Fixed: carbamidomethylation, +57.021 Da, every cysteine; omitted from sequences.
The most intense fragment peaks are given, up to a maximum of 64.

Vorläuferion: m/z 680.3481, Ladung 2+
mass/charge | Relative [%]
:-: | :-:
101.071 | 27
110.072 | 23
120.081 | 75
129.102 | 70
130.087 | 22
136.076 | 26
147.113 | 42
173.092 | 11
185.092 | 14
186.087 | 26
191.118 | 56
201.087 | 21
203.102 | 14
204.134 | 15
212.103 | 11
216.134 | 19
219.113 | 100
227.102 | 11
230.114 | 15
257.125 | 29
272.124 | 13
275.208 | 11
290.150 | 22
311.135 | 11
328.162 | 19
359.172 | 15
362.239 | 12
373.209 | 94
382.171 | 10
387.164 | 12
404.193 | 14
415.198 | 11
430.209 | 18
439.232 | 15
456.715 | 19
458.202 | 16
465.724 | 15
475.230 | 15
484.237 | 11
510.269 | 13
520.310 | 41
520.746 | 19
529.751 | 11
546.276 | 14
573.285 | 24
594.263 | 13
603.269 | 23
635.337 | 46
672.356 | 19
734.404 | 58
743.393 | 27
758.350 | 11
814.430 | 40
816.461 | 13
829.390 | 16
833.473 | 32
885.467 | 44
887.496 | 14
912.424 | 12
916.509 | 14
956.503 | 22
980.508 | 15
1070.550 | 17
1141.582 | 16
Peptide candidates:
* FAANAAAAVAEPEK	almost certain
PTMs: none
Molecular formula: C60H94N16O20
Theoretical neutral mass: 1358.6830 Da
Precursor mass error: -1.0 ppm
Intensity explained: 56%
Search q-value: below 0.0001
From protein: RRM domain-containing protein (Uncharacterized, D7FN41)
Protein positions: 331-344
Residues whose order the peaks leave open: F1-A2, A10-E11, P12-E13
Matched peaks:
- b2, 219.113
- y3, 373.209
- Imm-F, 120.081
- y1-H2O, 129.102
- a2, 191.118
- y9, 885.467
- y1, 147.113
- y8, 814.430
- int AAN, 257.125
- y7, 743.393
- int AN, 186.087
- y5, 573.285
- y10, 956.503
- y1-NH3, 130.087
- b3, 290.150
- int AE, 201.087
- y6, 672.356
- int AANA, 328.162
- y11, 1070.550
- b5-NH3, 458.202
- y12, 1141.582
- b5, 475.230
- b4, 404.193
- b4-NH3, 387.164
- y4-H2O, 484.237
- int EP, 227.102
- int AE-CO, 173.092

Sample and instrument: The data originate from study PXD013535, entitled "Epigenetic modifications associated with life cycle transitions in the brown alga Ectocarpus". In terms of species, the sample is from Ectocarpus siliculosus. Conditions of this sample: strain: Ec32; material: histones from isolated nuclei; extract: acid-extracted histones, SDS-PAGE gel band, protease digest. The proteins underwent trypsin digestion. The measurements used Q Exactive HF-X as the mass spectrometer and HCD for fragmentation.